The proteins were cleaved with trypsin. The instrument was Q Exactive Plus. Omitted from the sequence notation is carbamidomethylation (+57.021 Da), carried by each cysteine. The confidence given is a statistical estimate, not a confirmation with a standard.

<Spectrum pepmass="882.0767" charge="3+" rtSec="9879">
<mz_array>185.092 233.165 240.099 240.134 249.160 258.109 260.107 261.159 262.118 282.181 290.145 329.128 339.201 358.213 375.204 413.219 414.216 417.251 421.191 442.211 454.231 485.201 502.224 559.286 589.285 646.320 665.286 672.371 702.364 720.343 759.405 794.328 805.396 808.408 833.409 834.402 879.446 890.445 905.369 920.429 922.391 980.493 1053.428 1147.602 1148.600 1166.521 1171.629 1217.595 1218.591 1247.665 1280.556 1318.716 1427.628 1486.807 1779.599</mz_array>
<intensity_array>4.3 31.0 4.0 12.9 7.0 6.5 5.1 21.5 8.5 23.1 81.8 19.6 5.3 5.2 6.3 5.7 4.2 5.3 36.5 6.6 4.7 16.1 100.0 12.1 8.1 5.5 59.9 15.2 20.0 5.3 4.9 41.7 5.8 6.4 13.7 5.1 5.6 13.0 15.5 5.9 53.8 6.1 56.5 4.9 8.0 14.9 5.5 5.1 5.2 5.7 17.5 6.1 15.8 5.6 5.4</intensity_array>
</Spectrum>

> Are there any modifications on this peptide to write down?
No modification to report.

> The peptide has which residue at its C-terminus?
Arginine (R)

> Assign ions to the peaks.
internal SP: 185.092
a2+: 233.165
internal QE-H2O: 240.099
internal QE: 258.109
internal MQ: 260.107
b2+: 261.159
internal FN: 262.118
internal PAI: 282.181
y2+: 290.145
internal CPA: 329.128
internal LFN: 375.204
internal PAIM: 413.219
b3+: 421.191
internal LCPA: 442.211
y4-NH3+: 485.201
y4+: 502.224
internal PSLFN: 559.286
b5+: 589.285
y5+: 665.286
internal PSLFNL: 672.371
b6+: 702.364
y6+: 794.328
b7+: 833.409
y7-NH3+: 905.369
b8+: 920.429
y7+: 922.391
y8+: 1053.428
y9+: 1166.521
b11+: 1217.595
b11+ iso1: 1218.591
y10+: 1280.556
y11+: 1427.628

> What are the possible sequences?
FLCPAIMSPSLFNLMQEYPDDR
Assignment confidence: 99%

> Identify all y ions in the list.
y2, y4, y5, y6, y7, y8, y9, y10 and y11.